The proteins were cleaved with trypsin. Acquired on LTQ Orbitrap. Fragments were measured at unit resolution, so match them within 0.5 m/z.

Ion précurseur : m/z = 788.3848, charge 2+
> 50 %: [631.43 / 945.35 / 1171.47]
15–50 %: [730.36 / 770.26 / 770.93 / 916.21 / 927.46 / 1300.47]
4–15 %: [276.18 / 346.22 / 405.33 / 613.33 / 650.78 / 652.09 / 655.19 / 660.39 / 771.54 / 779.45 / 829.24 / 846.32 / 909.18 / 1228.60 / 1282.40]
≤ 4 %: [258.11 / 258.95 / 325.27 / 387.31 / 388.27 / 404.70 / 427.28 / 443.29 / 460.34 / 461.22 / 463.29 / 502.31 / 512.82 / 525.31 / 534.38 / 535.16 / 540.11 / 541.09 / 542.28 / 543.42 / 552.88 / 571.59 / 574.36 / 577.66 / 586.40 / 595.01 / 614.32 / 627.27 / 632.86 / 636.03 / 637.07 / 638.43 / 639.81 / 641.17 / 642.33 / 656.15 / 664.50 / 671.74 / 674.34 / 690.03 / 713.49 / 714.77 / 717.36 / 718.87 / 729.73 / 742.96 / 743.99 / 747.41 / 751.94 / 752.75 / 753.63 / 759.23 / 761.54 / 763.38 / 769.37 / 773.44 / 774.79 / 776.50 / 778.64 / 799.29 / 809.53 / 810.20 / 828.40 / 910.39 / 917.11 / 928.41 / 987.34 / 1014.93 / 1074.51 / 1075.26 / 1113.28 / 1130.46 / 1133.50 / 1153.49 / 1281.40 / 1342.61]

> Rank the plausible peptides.
1) FQEPSASVVPADNSK (prob. 99%)

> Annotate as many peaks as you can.
534.38 is y5 | 631.43 is y6 | 730.36 is y7 | 916.21 is y9 | 987.34 is y10 | 1074.51 is y11 | 1171.47 is y12 | 586.40 is y12(2+) | 1300.47 is y13 | 650.78 is y13(2+) | 276.18 is b2 | 405.33 is b3 | 502.31 is b4 | 660.39 is b6 | 747.41 is b7 | 846.32 is b8 | 945.35 is b9 | 1228.60 is b12 | 613.33 is y6-H2O | 258.95 is b2-NH3 | 387.31 is b3-H2O | 642.33 is b6-H2O | 927.46 is b9-H2O | 779.45 is p-H2O(2+) | 917.11 is y9 M+1